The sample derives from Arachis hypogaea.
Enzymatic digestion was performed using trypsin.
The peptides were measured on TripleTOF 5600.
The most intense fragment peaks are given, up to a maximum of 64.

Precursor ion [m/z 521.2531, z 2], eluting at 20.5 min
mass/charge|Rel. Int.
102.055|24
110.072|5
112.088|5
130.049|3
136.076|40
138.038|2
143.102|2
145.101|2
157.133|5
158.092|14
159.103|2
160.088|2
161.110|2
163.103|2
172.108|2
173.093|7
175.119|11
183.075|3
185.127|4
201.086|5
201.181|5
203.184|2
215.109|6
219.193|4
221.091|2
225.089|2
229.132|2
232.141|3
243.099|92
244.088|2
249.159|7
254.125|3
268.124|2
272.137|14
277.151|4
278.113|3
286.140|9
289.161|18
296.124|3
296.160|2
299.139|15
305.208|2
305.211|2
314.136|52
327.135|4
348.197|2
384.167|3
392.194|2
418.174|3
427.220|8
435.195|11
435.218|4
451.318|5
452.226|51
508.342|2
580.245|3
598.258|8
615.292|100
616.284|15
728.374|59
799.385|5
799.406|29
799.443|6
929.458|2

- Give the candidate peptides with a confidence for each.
  [+42.0106]-AEALYYGGR - 99%

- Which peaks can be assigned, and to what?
  imm. E 102.06, imm. R-NH3 112.09, imm. Y 136.08, y1-NH3+ 158.09, EA-CO internal 173.09, y1+ 175.12, EA-H2O internal 183.08, EA internal 201.09, YG internal 221.09, b2-H2O+ 225.09, y2+ 232.14, b2+ 243.10, y3-NH3+ 272.14, YGG internal 278.11, a3+ 286.14, y3+ 289.16, b3-H2O+ 296.12, YY-CO internal 299.14, b3+ 314.14, YY internal 327.14, b4+ 427.22, y4-NH3+ 435.20, y4+ 452.23, y5-NH3+ 598.26, y5+ 615.29, y6+ 728.37, y7+ 799.41

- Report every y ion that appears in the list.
  y1, y2, y3, y4, y5, y6 and y7.